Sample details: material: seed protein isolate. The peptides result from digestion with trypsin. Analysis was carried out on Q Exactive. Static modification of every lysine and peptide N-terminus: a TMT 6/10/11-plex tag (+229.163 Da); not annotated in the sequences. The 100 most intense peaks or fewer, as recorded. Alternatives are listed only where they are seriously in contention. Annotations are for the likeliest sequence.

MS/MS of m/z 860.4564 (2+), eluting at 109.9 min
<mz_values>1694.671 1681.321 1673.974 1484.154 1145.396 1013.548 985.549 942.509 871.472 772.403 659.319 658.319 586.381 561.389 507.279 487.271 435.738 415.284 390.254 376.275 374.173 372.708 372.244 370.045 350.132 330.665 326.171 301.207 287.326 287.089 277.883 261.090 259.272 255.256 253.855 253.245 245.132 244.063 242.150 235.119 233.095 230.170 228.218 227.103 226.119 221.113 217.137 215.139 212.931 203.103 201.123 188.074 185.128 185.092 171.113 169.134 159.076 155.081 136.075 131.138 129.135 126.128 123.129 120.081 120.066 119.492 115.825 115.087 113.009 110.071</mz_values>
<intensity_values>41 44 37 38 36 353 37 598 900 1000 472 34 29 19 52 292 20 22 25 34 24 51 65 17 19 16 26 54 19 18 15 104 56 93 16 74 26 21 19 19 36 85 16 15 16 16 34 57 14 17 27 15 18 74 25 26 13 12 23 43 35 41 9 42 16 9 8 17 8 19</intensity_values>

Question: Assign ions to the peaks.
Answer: y1 +T = 120.066; y2 +T = 221.113; b1 +A = 301.207; b2 +A = 372.244; b3 +N(+0.98) = 487.271; b5 +GD = 659.319; b6 +I = 772.403; b7 +V = 871.472; b8 +A = 942.509; b9 +A = 1013.548; y2-H2O = 203.103; a9 = 985.549; int(VA) = 171.113; int(AI) = 185.128; int(LT) = 215.139; int(IM-CO) = 217.137; int(ME-CO) = 233.095; int(VAA) = 242.150; int(IM) = 245.132; int(ME) = 261.090; int(IME) = 374.173; intact tag = 230.170; reporter ion = 126.128; reporter ion = 129.135; reporter ion = 131.138

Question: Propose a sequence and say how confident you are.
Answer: AAN(+0.98)GDIVAAIMELTT, firm, 99%

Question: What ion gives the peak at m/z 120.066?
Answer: m/z: 120.066 | Ion: y1 | Description: the last residue (T), charge 1+

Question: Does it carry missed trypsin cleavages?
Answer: Missed sites: 0.